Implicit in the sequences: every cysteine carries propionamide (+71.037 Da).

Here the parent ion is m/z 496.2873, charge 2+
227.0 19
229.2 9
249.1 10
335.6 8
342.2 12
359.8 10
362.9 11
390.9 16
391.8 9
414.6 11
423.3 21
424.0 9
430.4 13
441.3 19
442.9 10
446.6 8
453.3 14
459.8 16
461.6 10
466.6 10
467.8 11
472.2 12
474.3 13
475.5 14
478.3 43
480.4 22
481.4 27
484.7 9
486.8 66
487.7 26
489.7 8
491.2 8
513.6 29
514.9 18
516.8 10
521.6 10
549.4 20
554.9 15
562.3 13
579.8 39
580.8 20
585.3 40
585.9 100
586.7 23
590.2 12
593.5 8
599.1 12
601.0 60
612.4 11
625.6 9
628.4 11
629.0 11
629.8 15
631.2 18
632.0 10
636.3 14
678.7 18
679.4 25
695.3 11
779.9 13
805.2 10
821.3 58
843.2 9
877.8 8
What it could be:
- VAGYPIMLK | fairly high, 90%
Molecular formula: C47H78N10O11S | Theoretical neutral mass: 990.5572 Da | Mass error: +2.8 ppm | Matched intensity: 17% | Bond coverage: 1 of 8 | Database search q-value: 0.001 | From protein: Pyruvate carboxylase (CPZ25_016565, A0A4V1GMD1) | Residues: 153-161 | Stretches of unproven order: V1-A2, G3-K9
Peak labels: y3+ or b4+ 390.9; parent-H2O++ 486.8; y5+ or b6+ 601.0; y7+ 821.3

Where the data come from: Organism: Eubacterium maltosivorans. Eubacterium maltosivorans, a human intestinal acetogen, was grown on lactate plus acetate, on H2/CO2, or on glucose to find proteins involved in lactate use and in the Wood-Ljungdahl pathway. Cell proteomes from each growth condition (three biological replicates each) were compared. The sample: material: cells; time: late exponential phase. enzyme=trypsin. Spectra were recorded on LTQ Orbitrap using CID fragmentation. Fragments were measured at unit resolution, so match them within 0.5 m/z.